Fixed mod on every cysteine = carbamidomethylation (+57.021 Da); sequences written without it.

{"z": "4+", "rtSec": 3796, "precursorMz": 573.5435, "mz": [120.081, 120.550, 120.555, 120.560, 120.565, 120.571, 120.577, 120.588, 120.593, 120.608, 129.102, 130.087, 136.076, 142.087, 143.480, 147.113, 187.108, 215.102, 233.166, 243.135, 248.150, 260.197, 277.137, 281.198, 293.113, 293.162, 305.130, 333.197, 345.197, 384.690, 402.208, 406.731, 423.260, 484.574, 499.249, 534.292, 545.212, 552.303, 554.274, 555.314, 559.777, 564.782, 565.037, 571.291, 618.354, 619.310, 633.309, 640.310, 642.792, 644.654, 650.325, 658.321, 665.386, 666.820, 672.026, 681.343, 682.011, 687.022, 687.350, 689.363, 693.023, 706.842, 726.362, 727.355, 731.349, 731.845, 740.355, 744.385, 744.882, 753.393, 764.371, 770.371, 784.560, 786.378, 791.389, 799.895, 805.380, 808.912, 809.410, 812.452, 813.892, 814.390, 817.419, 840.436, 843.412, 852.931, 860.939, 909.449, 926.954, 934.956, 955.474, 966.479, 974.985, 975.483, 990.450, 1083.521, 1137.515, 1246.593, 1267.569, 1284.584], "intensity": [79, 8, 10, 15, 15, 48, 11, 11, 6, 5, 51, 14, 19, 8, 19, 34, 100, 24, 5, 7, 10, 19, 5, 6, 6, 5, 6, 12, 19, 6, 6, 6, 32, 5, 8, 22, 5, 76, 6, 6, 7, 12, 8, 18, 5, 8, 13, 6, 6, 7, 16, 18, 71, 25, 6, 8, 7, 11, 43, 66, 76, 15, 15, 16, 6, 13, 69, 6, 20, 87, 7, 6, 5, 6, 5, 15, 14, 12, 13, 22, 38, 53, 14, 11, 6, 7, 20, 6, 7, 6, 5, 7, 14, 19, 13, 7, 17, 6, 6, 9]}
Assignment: DVKPMSQQFRDFFIEYLK
ID confidence: 0.99
Chemical formula: C107H159N25O29S
Explained intensity: 68%
Bonds covered: 13 of 17
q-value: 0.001
Order taken from the database: D1-V2, P4-M5, F9-D11
Annotation:
  187.11 a(2)
  753.39 y(11)^2
  120.08 imm(F)
  552.30 y(4)
  693.02 y(16)^3
  665.39 y(5)
  740.36 b(12)^2
  689.36 y(10)^2
  814.39 b(13)^2+i
  129.10 y(1)-H2O
  813.89 b(13)^2
  147.11 y(1)
  423.26 y(3)
  666.82 b(11)^2
  215.10 b(2)
  812.45 y(6)
  534.29 y(4)-H2O
  744.88 y(11)-NH3^2
  860.94 y(13)^2
  260.20 y(2)
  975.48 y(15)^2+i
  136.08 imm(Y)
  658.32 b(6)
  571.29 b(5)
  650.33 y(15)^3
  805.38 b(13)-NH3^2
  817.42 y(12)^2
  974.99 y(15)^2
  130.09 y(1)-NH3
  809.41 y(12)-NH3^2+i
  731.85 b(12)-NH3^2
  333.20 y(5)^2
  808.91 y(12)-NH3^2
  966.48 y(15)-NH3^2
  243.14 int IE
  744.39 y(11)-H2O^2
  640.31 b(6)-H2O
  293.11 int EY
  786.38 b(7)
  384.69 b(7)-H2O^2
  406.73 y(6)^2
  731.35 b(12)-H2O^2
  934.96 b(15)^2

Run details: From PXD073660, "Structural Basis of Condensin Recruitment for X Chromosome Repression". Species sampled: Caenorhabditis elegans. Experimental condition: treatment: BS3 cross-linking; dose: 0.5 mM BS3; extract: in-gel trypsin digest of cross-linked bands. Protease: trypsin. Acquired on Orbitrap Ascend.